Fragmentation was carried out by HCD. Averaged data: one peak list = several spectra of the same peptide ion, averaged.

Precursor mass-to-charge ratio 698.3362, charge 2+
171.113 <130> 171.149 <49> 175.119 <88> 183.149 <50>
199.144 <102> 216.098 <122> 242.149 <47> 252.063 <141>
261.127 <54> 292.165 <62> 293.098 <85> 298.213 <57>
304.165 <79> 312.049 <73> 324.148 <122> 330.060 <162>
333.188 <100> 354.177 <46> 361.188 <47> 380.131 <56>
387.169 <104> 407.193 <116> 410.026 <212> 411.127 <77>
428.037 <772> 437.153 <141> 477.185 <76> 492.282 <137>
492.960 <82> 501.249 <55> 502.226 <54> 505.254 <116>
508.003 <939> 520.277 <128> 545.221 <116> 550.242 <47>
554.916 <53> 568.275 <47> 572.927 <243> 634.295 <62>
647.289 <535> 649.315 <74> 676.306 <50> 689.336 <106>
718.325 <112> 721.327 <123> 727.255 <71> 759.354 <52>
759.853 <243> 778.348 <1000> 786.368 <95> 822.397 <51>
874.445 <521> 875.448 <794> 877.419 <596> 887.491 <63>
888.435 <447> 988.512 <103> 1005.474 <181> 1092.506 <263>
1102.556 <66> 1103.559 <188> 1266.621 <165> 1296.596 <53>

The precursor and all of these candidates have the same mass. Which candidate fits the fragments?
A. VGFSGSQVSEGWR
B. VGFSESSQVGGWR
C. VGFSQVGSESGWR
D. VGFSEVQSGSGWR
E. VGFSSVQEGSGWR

Answer: C
Matched fragment ions of the b and y series: 7 for A, 6 for B, 10 for C, 8 for D and 7 for E.

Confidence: 0.99
Peak annotations:
175.12  y1
304.17  b3
501.25  b5-H2O
502.23  b5-NH3
505.25  y4
634.30  y5
689.34  precursor-H2O++
721.33  y6
778.35  y7
877.42  y8
1005.47  y9
1092.51  y10
1296.60  y12